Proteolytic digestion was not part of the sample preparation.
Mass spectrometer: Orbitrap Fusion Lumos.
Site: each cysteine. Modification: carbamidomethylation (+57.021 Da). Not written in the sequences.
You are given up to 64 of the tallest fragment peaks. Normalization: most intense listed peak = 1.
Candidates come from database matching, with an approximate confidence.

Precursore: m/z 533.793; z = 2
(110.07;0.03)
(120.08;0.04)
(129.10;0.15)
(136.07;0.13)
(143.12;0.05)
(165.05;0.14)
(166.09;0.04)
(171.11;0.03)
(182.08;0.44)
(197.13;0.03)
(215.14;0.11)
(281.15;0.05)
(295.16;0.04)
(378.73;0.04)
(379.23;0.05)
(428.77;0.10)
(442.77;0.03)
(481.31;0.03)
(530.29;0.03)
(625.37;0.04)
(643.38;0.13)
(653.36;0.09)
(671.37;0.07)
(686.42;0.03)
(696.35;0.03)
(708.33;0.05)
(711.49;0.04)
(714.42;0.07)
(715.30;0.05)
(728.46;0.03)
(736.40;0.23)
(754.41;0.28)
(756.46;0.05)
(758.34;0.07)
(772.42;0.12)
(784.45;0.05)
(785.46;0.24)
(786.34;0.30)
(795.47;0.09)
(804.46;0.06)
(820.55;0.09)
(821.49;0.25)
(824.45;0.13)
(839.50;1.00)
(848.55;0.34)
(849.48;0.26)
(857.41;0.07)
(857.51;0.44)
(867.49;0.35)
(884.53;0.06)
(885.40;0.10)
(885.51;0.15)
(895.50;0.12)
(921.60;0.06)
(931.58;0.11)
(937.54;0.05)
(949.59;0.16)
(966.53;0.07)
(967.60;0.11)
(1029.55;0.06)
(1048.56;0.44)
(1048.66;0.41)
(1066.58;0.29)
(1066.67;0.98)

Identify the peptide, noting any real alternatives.
  ELKKGDTIY	almost certain

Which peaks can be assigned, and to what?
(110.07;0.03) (unknown)
(120.08;0.04) (unknown)
(129.10;0.15) (unknown)
(136.07;0.13) (immonium Y)
(143.12;0.05) (unknown)
(165.05;0.14) (unknown)
(166.09;0.04) (unknown)
(171.11;0.03) (unknown)
(182.08;0.44) (y1)
(197.13;0.03) (unknown)
(215.14;0.11) (a2)
(281.15;0.05) (unknown)
(295.16;0.04) (y2)
(378.73;0.04) (unknown)
(379.23;0.05) (unknown)
(428.77;0.10) (unknown)
(442.77;0.03) (unknown)
(481.31;0.03) (b4-H2O)
(530.29;0.03) (unknown)
(625.37;0.04) (unknown)
(643.38;0.13) (a6)
(653.36;0.09) (b6-H2O)
(671.37;0.07) (b6)
(686.42;0.03) (unknown)
(696.35;0.03) (y6)
(708.33;0.05) (unknown)
(711.49;0.04) (unknown)
(714.42;0.07) (unknown)
(715.30;0.05) (unknown)
(728.46;0.03) (unknown)
(736.40;0.23) (unknown)
(754.41;0.28) (b7-H2O)
(756.46;0.05) (unknown)
(758.34;0.07) (unknown)
(772.42;0.12) (b7)
(784.45;0.05) (unknown)
(785.46;0.24) (unknown)
(786.34;0.30) (unknown)
(795.47;0.09) (unknown)
(804.46;0.06) (unknown)
(820.55;0.09) (unknown)
(821.49;0.25) (unknown)
(824.45;0.13) (y7)
(839.50;1.00) (unknown)
(848.55;0.34) (unknown)
(849.48;0.26) (unknown)
(857.41;0.07) (unknown)
(857.51;0.44) (a8)
(867.49;0.35) (b8-H2O)
(884.53;0.06) (unknown)
(885.40;0.10) (unknown)
(885.51;0.15) (b8)
(895.50;0.12) (unknown)
(921.60;0.06) (unknown)
(931.58;0.11) (unknown)
(937.54;0.05) (y8)
(949.59;0.16) (unknown)
(966.53;0.07) (unknown)
(967.60;0.11) (unknown)
(1029.55;0.06) (unknown)
(1048.56;0.44) (unknown)
(1048.66;0.41) (unknown)
(1066.58;0.29) (prec)
(1066.67;0.98) (unknown)

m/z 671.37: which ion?
At m/z 671.37 the ion is b6, which denotes the first 6 residues (ELKKGD), charge 1+.

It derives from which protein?
Elongation factor G, mitochondrial (GFM1, Q96RP9, Homo sapiens), residues 377 to 385.